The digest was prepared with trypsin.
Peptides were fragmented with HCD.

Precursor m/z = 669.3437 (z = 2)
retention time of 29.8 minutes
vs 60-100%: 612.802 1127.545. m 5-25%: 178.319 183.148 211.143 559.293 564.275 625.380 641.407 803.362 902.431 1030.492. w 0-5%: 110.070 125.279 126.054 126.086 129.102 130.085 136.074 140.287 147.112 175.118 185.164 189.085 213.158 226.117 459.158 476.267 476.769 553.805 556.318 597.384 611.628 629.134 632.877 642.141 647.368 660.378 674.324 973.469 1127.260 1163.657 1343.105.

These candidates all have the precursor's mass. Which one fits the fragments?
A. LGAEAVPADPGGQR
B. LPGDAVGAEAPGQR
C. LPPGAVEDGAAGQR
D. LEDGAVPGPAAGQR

C: LPPGAVEDGAAGQR. Matches (b and y ions) = 2 for A, 5 for B, 11 for C and 2 for D.

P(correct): 0.99
What each peak is: 612.802: y13++ | 1127.545: y12 | 564.275: y12++ | 183.148: a2 | 559.293: y6 | 211.143: b2 | 803.362: y8 | 1030.492: y11 | 902.431: y9 | 175.118: y1 | 674.324: y7 | 973.469: y10 | 226.117: int PGA